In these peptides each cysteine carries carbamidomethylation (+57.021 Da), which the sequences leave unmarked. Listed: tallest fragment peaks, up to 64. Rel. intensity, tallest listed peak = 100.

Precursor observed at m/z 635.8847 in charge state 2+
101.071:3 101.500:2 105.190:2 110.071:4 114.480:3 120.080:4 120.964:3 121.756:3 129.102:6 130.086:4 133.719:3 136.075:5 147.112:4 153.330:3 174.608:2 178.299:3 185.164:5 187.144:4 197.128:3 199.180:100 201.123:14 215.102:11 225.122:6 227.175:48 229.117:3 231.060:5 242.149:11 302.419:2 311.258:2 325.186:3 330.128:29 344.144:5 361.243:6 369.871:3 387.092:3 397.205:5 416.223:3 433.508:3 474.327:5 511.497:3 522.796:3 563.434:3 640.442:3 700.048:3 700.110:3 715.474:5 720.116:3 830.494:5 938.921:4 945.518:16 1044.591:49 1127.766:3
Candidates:
1) LIVDDIQLTIK	99%
PTMs: none | Precursor mass error: +0.3 ppm | Matched intensity: 76% | Bond coverage: 7 of 10 | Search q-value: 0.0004 | Precursor neutral mass: 1269.755 Da
Fragment annotation: 147.112: y1, 361.243: y3, 474.327: y4, 715.474: y6, 830.494: y7, 945.518: y8, 1044.591: y9, 522.796: y9++, 227.175: b2, 129.102: y1-H2O, 130.086: y1-NH3, 199.180: a2, 201.123: internal DI-CO, 215.102: internal VD, 229.117: internal DI, 231.060: internal DD, 242.149: internal IQ, 330.128: internal VDD, 344.144: internal DDI, 101.071: imm(Q)

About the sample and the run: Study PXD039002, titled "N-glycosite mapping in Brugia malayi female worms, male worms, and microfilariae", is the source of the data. The sample originates from Brugia malayi. Conditions of this sample: material: whole worms; time: adult female; treatment: PNGase F deglycosylation in 18O water; extract: total tryptic peptides (no enrichment). The digesting enzyme was trypsin. Data were collected with HCD fragmentation on Q Exactive.